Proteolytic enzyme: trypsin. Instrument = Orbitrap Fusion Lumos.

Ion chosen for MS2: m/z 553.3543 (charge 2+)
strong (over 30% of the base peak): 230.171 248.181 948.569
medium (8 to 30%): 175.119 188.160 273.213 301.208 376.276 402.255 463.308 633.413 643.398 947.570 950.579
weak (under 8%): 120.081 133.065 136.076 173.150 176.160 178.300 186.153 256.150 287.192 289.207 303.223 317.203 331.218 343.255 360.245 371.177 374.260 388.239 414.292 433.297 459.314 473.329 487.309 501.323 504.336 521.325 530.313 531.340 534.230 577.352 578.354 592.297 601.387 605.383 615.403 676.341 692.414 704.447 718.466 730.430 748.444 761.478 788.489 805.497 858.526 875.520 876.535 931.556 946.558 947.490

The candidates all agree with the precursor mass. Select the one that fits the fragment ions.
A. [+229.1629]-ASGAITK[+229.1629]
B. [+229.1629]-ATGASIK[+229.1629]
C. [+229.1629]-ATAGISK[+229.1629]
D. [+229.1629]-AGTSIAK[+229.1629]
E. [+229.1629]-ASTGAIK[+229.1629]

C. Count of matched b and y ions: 6 for A, 7 for B, 10 for C, 4 for D and 6 for E.

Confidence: high
Identified fragments: 230.171 (whole tag) | 273.213 (a1) | 301.208 (b1) | 374.260 (a2) | 376.276 (y1) | 402.255 (b2) | 463.308 (y2) | 530.313 (b4) | 615.403 (y4-H2O) | 633.413 (y4) | 643.398 (b5) | 704.447 (y5) | 730.430 (b6) | 805.497 (y6)